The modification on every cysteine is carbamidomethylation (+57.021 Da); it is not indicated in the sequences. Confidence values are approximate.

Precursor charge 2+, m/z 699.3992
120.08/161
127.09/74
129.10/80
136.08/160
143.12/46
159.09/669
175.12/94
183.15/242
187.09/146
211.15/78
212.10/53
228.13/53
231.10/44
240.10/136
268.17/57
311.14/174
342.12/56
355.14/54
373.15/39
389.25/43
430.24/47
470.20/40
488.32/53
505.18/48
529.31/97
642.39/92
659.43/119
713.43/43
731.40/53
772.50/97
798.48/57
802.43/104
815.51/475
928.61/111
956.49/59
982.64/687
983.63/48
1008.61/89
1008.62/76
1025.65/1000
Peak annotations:
y1: 175.12
y3: 389.25
y4: 488.32
y5: 659.43
y7: 815.51
y8: 928.61
y9: 1025.65
b3: 373.15
b4: 470.20
y5-NH3: 642.39
y7-NH3: 798.48
y9-NH3: 1008.62
b3-H2O: 355.14
int PI-CO: 183.15
int PI: 211.15
int PIG: 268.17
imm(W): 159.09
Best candidate: EGWPIGVK(carb)VTLR, 90%
Elemental formula: C64H104N18O17 | Calculated monoisotopic mass: 1396.7827 Da | Precursor mass error: +0.8 ppm | Explained intensity: 56% | Source protein: Large ribosomal subunit protein uL5 (rplE, Q9HWE7) | Protein's organism: Pseudomonas aeruginosa | Residues the ladder does not order: E1-W3, G6-V7, T10-L11

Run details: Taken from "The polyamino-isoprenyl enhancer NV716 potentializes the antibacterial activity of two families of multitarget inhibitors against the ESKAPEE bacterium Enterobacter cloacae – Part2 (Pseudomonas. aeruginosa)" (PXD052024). The origin of the sample is Pseudomonas aeruginosa BWHPSA046. The sample: strain: PAO1; material: total cell lysate; extract: streptavidin enrichment of desthiobiotin-clicked proteins. Proteins were digested with trypsin. The peptides were measured on Q Exactive Plus. The software merged each recognised isotope cluster into one peak at charge 1.